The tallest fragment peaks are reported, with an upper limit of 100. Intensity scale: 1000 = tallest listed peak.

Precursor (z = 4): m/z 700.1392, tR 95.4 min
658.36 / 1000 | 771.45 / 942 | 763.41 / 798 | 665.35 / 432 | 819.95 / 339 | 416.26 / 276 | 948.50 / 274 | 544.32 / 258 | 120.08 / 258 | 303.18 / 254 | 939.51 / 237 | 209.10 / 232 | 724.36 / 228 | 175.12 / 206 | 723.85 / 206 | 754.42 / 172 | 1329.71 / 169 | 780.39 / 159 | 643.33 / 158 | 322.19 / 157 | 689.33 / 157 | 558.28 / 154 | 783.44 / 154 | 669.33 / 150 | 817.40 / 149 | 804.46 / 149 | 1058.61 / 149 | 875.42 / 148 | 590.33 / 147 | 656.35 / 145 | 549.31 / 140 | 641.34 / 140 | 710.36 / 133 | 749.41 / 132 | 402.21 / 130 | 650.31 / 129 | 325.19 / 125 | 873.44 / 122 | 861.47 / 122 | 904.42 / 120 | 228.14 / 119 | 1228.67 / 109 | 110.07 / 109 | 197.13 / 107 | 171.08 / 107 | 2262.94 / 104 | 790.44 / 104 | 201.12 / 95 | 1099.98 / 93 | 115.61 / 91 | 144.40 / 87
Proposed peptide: AHLNIQDSVHLTPVLTSSILNQIAGR (very strong, 99%)
Modifications: none | Monoisotopic mass: 2796.5246 Da | Explained intensity: 64% | Cleavages seen: 14 of 25 | Source protein: Serine racemase (Srr, Q76EQ0) | Precursor neutral mass: 2796.528 Da | Stretches of unproven order: A1-H2, N4-I5, Q6-H10, L11-T12, P13-V14, S17-I19, A24-G25
Assigned peaks: {"110.07": "immonium H", "175.12": "y1", "197.13": "internal-PV", "201.12": "internal-SI", "209.10": "b2", "228.14": "internal-LN", "303.18": "y3", "322.19": "b3", "416.26": "y4", "544.32": "y5", "549.31": "b5", "558.28": "b10++", "641.34": "y6-NH3", "656.35": "b12-H2O++", "658.36": "y6", "665.35": "b12++", "754.42": "y7-NH3", "763.41": "b14++", "771.45": "y7", "819.95": "b15++", "861.47": "b16-H2O++", "948.50": "b18-H2O++", "1058.61": "y10", "1329.71": "b12"}

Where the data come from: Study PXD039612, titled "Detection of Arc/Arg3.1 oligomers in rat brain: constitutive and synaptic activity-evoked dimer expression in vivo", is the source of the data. Source species: Rattus norvegicus. Cleaved with trypsin. Precursors were fragmented using HCD; instrument: Orbitrap Exploris 480.